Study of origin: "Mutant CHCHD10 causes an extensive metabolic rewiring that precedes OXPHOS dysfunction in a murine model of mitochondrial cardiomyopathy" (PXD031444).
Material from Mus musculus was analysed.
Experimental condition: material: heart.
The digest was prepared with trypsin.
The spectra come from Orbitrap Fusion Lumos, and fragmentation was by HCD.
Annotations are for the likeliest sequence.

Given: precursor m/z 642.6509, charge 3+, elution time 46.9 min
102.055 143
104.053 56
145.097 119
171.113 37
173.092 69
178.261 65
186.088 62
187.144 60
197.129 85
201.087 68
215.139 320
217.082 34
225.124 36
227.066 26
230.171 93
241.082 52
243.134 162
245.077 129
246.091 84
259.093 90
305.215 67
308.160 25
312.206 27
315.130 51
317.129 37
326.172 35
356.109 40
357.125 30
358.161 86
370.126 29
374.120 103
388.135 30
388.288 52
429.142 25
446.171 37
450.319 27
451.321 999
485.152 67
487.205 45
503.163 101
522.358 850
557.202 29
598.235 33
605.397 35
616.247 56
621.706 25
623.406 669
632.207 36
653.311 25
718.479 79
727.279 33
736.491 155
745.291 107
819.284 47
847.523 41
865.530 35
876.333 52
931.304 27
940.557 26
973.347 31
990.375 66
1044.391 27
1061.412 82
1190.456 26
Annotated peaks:
m/z 451.321: y1 +K[TMTpro]
m/z 522.358: y2 +A
m/z 623.406: y3 +T
m/z 312.206: y3^2
m/z 736.491: y4 +L
m/z 865.530: y5 +E
m/z 243.134: b2 +LE
m/z 358.161: b3 +D
m/z 487.205: b4 +E
m/z 616.247: b5 +E
m/z 745.291: b6 +E
m/z 876.333: b7 +M
m/z 990.375: b8 +N
m/z 1061.412: b9 +A
m/z 1190.456: b10 +E
m/z 605.397: y3-H2O
m/z 718.479: y4-H2O
m/z 847.523: y5-H2O
m/z 225.124: b2-H2O
m/z 598.235: b5-H2O
m/z 727.279: b6-H2O
m/z 973.347: b8-NH3
m/z 1044.391: b9-NH3
m/z 215.139: a2
m/z 145.097: int. TA-CO
m/z 173.092: int. TA
m/z 186.088: int. NA
m/z 201.087: int. AE
m/z 217.082: int. ED-CO
m/z 227.066: int. ED-H2O
m/z 241.082: int. EE-H2O
m/z 245.077: int. ED
m/z 246.091: int. MN
m/z 259.093: int. EE
m/z 315.130: int. NAE
m/z 317.129: int. MNA
m/z 356.109: int. EDE-H2O
m/z 370.126: int. EEE-H2O
m/z 374.120: int. EDE
m/z 388.135: int. EEE
m/z 446.171: int. EMNA
m/z 503.163: int. EDEE
m/z 102.055: E immonium
m/z 104.053: M immonium
m/z 305.215: whole tag
Peptide call: LEDEEEMNAELTAK[TMTpro] - 99%
Mods: a TMTpro tag on K14
Elemental formula: C74[13C]7H133N17[15N]2O32S
Precursor mass error: +2.5 ppm